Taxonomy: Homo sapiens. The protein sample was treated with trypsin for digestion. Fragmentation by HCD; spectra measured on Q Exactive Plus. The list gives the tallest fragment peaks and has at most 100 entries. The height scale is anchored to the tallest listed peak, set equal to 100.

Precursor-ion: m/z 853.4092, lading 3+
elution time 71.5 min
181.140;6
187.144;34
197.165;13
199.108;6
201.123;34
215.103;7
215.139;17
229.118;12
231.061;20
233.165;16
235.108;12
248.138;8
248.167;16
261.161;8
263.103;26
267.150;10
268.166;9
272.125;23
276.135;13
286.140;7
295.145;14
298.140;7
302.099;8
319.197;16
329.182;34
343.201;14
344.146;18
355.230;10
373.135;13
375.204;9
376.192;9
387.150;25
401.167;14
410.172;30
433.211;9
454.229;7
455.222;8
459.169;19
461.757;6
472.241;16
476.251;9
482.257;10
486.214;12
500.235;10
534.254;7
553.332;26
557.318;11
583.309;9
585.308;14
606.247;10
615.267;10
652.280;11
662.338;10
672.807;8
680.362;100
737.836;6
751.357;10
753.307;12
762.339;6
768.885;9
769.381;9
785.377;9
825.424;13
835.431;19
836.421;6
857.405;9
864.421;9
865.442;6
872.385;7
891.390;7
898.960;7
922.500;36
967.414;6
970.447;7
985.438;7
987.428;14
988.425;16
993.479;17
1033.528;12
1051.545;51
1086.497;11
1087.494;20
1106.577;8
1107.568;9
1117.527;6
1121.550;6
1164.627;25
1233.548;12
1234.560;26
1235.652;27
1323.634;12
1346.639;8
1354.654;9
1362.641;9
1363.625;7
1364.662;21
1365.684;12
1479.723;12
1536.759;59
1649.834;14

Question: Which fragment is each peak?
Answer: y3+ = 319.197, y4+ = 482.257, y5+ = 583.309, y6+ = 680.362, y7+ = 922.500, y7++ = 461.757, y8+ = 1051.545, y9+ = 1164.627, y10+ = 1235.652, y12+ = 1479.723, y13+ = 1536.759, y13++ = 768.885, y14+ = 1649.834, y14++ = 825.424, y15++ = 898.960, b3+ = 272.125, b4+ = 387.150, b5+ = 500.235, b6+ = 615.267, b7+ = 762.339, y6-H2O+ = 662.338, y8-H2O+ = 1033.528, b8-H2O+ = 891.390, a5+ = 472.241, int(IGD) = 286.140, int(GDE) = 302.099, int(DDL) = 344.146, int(GDEA) = 373.135, int(DFF) = 410.172, int(FIGD) = 433.211, int(DDLD) = 459.169, int(PTYAT) = 534.254, y13++ 13C = 769.381

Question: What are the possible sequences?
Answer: GVDDLDFFIGDEAIEK[GG]PTYATK
Estimated confidence: fairly high, 90%

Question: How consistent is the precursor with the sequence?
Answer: With a calculated m/z of 853.4147, the error comes to -6.5 ppm.